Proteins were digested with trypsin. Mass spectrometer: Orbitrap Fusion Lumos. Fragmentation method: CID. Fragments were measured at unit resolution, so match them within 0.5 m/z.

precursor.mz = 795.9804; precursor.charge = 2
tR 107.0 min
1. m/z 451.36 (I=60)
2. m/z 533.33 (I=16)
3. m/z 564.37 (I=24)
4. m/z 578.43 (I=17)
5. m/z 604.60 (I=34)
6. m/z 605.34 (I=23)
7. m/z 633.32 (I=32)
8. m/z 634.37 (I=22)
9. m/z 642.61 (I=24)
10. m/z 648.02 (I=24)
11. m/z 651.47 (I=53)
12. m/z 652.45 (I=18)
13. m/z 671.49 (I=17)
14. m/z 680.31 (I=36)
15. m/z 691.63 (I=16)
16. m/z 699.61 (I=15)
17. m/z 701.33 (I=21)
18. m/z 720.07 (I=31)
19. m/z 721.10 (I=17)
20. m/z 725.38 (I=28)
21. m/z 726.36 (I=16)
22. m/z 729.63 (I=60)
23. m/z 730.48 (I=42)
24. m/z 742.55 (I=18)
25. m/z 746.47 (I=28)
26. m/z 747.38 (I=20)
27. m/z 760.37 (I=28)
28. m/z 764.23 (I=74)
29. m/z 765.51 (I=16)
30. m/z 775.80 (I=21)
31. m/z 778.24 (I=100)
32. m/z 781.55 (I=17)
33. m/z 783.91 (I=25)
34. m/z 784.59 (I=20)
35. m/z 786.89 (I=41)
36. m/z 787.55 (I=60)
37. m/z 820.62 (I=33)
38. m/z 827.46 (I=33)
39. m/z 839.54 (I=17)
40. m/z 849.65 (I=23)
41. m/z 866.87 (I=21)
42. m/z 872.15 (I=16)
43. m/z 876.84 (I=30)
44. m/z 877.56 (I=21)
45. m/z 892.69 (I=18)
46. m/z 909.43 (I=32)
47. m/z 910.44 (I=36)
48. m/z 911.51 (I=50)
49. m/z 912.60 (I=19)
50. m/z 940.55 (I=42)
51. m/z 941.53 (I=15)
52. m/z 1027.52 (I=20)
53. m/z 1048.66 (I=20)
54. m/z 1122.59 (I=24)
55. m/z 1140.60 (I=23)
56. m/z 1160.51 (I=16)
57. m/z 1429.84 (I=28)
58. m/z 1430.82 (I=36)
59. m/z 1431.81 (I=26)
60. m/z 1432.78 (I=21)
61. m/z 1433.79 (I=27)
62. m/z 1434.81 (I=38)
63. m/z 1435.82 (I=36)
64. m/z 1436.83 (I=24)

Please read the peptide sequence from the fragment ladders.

A neutral mass of 1589.946 Da follows from the precursor at m/z 795.9804 with charge 2+.

y ions in order from the C-terminus, measured from water plus a proton (19.018):
y1 451.36: +432.34 = K(+304.21)
y2 564.37: +113.01 = L/I
y3 651.47: +87.10 = S
y5 911.51: +260.04 = perhaps E + M, or F + L/I, or L/I + M(+15.99), or P + Y (order unknown)
What is left from the last y ion to MH+: 679.44 = a stretch that the mass alone does not identify

b ladder, read from the N-terminal end, beginning with a proton (1.007):
b2 533.33: +532.32 = perhaps D + L/I, or E + V, or M + P, or N + N, after taking off the terminal +304.21 (order unknown)
b3 680.31: +146.98 = F
b4 827.46: +147.15 = F
b5 940.55: +113.09 = L/I
b6 1027.52: +86.97 = S
b7 1140.60: +113.08 = L/I
How far from the last b ion to MH+ minus water? 432.34 = K(+304.21)

These singly charged ions give only part of the sequence: [532.32 Da]FFLSLK(tmtpro). Each L may be isoleucine.

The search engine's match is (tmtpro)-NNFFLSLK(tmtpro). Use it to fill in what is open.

Gap 532.32 -> (tmtpro)-NN (532.293)
Its calculated mass is 1589.943 Da, and the precursor gives 1589.946.

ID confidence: 99%
Ion assignments: 451.36 y1; 564.37 y2; 651.47 y3; 911.51 y5; 533.33 b2; 680.31 b3; 827.46 b4; 940.55 b5; 1027.52 b6; 1140.60 b7; 1122.59 b7-H2O; 786.89 p-H2O 2+; 912.60 y5 13C; 941.53 b5 13C